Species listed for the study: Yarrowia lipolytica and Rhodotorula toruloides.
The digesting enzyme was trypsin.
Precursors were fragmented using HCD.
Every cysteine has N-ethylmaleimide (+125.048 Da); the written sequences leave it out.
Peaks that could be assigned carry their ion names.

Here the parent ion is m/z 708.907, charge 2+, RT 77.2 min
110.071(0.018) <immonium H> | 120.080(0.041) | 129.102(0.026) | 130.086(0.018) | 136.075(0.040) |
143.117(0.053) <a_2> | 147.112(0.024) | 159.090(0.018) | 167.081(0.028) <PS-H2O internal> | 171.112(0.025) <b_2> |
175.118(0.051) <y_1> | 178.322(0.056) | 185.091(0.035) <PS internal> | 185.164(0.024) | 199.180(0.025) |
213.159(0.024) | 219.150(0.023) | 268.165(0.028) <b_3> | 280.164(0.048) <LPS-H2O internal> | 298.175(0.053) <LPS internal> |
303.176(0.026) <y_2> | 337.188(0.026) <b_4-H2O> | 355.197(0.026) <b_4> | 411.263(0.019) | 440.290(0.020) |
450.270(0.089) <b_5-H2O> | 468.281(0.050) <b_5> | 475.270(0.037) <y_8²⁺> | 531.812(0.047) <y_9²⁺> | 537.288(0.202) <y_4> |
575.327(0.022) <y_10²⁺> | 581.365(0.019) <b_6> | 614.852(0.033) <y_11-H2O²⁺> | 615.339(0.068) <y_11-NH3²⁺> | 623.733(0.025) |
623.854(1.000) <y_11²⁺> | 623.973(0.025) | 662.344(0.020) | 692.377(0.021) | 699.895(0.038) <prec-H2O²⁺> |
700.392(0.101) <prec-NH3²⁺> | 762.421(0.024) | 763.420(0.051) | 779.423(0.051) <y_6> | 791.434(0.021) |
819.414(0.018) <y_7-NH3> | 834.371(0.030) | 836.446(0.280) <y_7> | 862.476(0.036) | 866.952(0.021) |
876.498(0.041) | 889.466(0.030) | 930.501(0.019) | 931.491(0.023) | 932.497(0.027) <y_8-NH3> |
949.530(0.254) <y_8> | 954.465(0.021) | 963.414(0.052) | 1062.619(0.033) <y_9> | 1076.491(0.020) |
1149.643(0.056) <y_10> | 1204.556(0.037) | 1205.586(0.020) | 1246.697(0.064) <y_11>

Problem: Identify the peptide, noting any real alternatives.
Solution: GLPSIIGNKPHQR
Chance of being right: 99%
Could also be: nothing close

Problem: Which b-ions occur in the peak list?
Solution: b2, b3, b4, b5 and b6.

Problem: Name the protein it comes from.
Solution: Acetyl-CoA carboxylase (FGENESH: predicted gene_1.238, A0A0K3C6V6, Rhodotorula toruloides), residues 789 to 801.